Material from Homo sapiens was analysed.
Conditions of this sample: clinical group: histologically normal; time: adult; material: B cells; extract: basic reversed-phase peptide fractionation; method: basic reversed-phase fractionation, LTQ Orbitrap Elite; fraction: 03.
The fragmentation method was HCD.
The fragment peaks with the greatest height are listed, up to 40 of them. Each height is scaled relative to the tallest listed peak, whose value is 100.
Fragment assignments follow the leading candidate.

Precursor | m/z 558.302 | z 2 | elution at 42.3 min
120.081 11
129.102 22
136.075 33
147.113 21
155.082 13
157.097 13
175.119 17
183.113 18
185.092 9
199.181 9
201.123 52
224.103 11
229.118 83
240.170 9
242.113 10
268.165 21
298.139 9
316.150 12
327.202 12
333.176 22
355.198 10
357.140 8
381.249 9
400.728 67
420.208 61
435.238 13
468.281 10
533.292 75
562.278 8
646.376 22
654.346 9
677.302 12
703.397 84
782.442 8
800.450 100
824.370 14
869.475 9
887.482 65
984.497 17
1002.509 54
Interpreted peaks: [(800.450, "y8"), (703.397, "y7"), (229.118, "b2"), (533.292, "y5"), (400.728, "y8^2"), (887.482, "y9"), (420.208, "y4"), (1002.509, "y10"), (201.123, "a2"), (333.176, "y3"), (646.376, "y6"), (129.102, "y1-18"), (147.113, "y1"), (268.165, "int PGI"), (984.497, "y10-18"), (157.097, "int SP-28"), (155.082, "int PG"), (435.238, "y9-18^2"), (316.150, "b3"), (224.103, "int SPG-18"), (468.281, "int PGILS"), (242.113, "int SPG"), (355.198, "int SPGI"), (298.139, "b3-18"), (185.092, "int SP"), (381.249, "int PGIL"), (869.475, "y9-18"), (782.442, "y8-18"), (357.140, "int DSPG")]
Candidates:
  IDSPGILSGEK, 0.99
Mods: none
Elemental formula: C48H82N12O18
Monoisotopic mass: 1114.5870 Da
Precursor neutral mass: 1114.589 Da
Stretches of unproven order: G9-E10